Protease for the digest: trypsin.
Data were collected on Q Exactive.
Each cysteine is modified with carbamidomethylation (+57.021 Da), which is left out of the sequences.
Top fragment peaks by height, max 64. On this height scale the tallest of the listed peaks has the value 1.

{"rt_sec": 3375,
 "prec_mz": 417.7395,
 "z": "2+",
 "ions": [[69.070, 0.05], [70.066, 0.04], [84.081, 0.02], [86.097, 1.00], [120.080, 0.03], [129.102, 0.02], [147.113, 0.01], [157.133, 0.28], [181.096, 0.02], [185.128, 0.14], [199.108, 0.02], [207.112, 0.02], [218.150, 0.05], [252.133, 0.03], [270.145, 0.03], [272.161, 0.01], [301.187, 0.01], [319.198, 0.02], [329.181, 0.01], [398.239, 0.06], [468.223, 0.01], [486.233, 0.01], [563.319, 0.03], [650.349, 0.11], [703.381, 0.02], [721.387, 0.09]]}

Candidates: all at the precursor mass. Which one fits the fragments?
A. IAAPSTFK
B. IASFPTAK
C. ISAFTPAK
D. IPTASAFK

Candidate B.

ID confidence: confident, 99%
Labelled peaks:
* 70.066 = imm. P
* 84.081 = imm. K-NH3
* 86.097 = imm. L/I
* 120.080 = imm. F
* 129.102 = y1-H2O
* 147.113 = y1
* 157.133 = a2
* 181.096 = int. PT-H2O
* 185.128 = b2
* 199.108 = int. PT
* 218.150 = y2
* 252.133 = int. PTA-H2O
* 270.145 = int. PTA
* 272.161 = b3
* 301.187 = y3-H2O
* 319.198 = y3
* 398.239 = y4-H2O
* 563.319 = y5
* 650.349 = y6
* 703.381 = y7-H2O
* 721.387 = y7